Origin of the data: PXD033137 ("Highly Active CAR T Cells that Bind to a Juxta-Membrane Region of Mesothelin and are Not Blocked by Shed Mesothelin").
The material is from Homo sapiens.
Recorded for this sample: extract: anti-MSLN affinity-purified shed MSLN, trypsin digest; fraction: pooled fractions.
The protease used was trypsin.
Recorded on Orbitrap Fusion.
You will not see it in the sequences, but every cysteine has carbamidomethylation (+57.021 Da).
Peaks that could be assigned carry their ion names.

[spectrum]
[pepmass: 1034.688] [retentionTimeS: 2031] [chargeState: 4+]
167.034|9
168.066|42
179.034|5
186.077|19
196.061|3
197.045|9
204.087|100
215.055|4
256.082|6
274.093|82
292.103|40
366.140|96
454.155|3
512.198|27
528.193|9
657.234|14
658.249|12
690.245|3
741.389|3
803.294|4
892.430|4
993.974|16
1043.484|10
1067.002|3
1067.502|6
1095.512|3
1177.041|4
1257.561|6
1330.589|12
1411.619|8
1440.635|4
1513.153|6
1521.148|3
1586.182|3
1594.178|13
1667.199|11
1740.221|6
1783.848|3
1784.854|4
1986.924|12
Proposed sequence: not identified
Precursor neutral mass: 4134.723 Da